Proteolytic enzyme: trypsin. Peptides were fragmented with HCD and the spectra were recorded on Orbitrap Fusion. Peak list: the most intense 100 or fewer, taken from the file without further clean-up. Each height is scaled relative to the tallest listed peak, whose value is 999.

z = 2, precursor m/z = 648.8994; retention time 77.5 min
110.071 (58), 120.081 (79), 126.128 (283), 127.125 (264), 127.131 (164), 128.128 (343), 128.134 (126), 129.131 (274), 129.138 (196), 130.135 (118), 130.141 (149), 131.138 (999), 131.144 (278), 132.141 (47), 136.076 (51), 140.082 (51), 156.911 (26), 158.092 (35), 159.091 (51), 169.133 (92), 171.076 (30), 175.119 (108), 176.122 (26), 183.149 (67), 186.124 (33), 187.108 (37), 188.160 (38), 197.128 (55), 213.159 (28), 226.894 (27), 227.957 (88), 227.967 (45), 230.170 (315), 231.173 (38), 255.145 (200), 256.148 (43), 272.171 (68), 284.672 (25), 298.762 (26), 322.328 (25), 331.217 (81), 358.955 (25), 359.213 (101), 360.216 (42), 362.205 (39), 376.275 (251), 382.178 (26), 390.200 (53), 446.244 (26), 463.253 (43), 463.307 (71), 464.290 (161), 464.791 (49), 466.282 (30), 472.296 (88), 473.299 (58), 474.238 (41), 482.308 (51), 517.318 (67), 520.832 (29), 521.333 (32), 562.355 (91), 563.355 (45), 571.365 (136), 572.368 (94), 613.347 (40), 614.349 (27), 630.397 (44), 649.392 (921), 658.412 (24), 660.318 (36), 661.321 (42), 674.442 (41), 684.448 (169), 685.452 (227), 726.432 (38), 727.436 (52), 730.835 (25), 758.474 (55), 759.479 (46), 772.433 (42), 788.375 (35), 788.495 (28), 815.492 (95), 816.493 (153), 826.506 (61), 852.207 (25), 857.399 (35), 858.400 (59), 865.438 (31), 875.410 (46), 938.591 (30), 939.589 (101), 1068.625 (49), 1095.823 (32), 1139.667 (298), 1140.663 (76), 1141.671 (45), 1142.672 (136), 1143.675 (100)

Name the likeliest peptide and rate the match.
1. [TMT6plex]-ELVLMPLPR (confident)

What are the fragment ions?
175.119 y1, 272.171 y2, 482.308 y4, 613.347 y5, 726.432 y6, 938.591 y8, 359.213 b1, 472.296 b2, 571.365 b3, 684.448 b4, 815.492 b5, 158.092 y1-NH3, 255.145 y2-NH3, 331.217 a1, 230.170 cleaved tag, 126.128 reporter ion, 127.125 reporter ion, 127.131 reporter ion, 128.128 reporter ion, 128.134 reporter ion, 129.131 reporter ion, 129.138 reporter ion, 130.135 reporter ion, 130.141 reporter ion, 131.138 reporter ion, 131.144 reporter ion, 132.141 reporter ion 13C, 176.122 y1 13C, 231.173 cleaved tag 13C, 256.148 y2-NH3 13C, 360.216 b1 13C, 473.299 b2 13C, 572.368 b3 13C, 614.349 y5 13C

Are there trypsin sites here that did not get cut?
None were missed.